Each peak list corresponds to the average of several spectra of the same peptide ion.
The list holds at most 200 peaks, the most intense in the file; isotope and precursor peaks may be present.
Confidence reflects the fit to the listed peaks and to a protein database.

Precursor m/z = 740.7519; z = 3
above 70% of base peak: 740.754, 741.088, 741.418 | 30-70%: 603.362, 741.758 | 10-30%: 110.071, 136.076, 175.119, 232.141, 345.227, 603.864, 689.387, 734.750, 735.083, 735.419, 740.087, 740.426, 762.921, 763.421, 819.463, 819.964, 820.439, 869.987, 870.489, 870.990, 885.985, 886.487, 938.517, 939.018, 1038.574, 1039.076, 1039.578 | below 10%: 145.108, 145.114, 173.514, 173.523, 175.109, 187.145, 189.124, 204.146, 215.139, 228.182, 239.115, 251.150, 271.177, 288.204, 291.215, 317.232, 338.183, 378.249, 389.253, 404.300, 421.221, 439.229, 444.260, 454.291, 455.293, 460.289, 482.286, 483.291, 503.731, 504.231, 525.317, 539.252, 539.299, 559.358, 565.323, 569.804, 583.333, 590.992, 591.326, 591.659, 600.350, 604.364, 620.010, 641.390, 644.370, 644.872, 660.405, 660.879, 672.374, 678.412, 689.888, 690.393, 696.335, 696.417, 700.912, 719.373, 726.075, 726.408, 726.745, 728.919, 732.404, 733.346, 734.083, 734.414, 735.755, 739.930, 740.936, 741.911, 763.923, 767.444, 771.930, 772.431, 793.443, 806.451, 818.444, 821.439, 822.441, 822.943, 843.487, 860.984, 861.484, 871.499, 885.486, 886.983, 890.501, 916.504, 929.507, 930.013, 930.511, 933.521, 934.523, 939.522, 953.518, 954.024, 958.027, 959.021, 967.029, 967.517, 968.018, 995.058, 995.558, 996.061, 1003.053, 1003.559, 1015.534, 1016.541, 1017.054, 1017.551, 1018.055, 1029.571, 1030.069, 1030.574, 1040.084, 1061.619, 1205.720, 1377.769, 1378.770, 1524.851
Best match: [+144.1021]-SLHTLFGDK[+144.1021]LC[+57.0215]TVATLR
Confidence: confident
Modifications: an iTRAQ 4-plex tag on the N-terminus, an iTRAQ 4-plex tag on K9 and carbamidomethylation on C11; Chemical formula: C93[13C]6H166N26[15N]2O27S; Calculated mass: 2219.2340 Da; Explained intensity: 70%; Bonds covered: 16 of 16; Residues the ladder does not order: none
Ion assignments: 740.754 (prec³⁺); 741.088 (prec³⁺ 13C); 741.418 (prec³⁺ 13C2); 741.758 (prec³⁺ 13C3); 603.362 (y9²⁺); 869.987 (y14²⁺); 870.489 (y14²⁺ 13C); 603.864 (y9²⁺ 13C); 938.517 (y15²⁺); 735.083 (prec-H2O³⁺ 13C); 175.119 (y1); 762.921 (y12²⁺); 734.750 (prec-H2O³⁺); 763.421 (y12²⁺ 13C); 735.419 (prec-H2O³⁺ 13C2); 939.018 (y15²⁺ 13C); 819.463 (y13²⁺); 870.990 (y14²⁺ 13C2); 820.439 (y7); 232.141 (b1); 819.964 (y13²⁺ 13C); 110.071 (Imm-H); 689.387 (y11²⁺); 345.227 (b2); 454.291 (a3); 482.286 (b3); 933.521 (y8); 939.522 (y15²⁺ 13C2); 145.108 (cleaved tag); 565.323 (b4-H2O); 604.364 (y9²⁺ 13C2); 763.923 (y12²⁺ 13C2); 821.439 (y7 13C); 995.558 (y16²⁺ 13C); 689.888 (y11²⁺ 13C); 660.405 (y6); 995.058 (y16²⁺); 644.370 (b9²⁺); 1017.551 (b8 13C2); 239.115 (int. HT); 1015.534 (b8); 735.755 (prec-H2O³⁺ 13C3); 583.333 (b4); 934.523 (y8 13C); 460.289 (y4); 696.417 (b5); 1016.541 (b8 13C); 929.507 (y15-H2O²⁺); 916.504 (b14²⁺); 187.145 (int. TL-CO); 930.013 (y15-H2O²⁺ 13C); 1205.720 (y9); 930.511 (y15-H2O²⁺ 13C2); 690.393 (y11²⁺ 13C2); 1377.769 (y11); 822.441 (y7 13C2); 215.139 (int. TL); 559.358 (y5); 251.150 (int. LH); 678.412 (b5-H2O); 996.061 (y16²⁺ 13C2); 317.232 (a2); 958.027 (b15-H2O²⁺); 860.984 (y14-H2O²⁺); 644.872 (b9²⁺ 13C); 271.177 (y2-NH3); 204.146 (a1); 967.029 (b15²⁺); 1378.770 (y11 13C); 455.293 (a3 13C); 871.499 (y14²⁺ 13C3); 288.204 (y2); 660.879 (y10²⁺); 389.253 (y3); 700.912 (b10²⁺); 861.484 (y14-H2O²⁺ 13C); 843.487 (b6); 483.291 (b3 13C)

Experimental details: This sample is of Plasmodium falciparum origin. The method of fragmentation was HCD.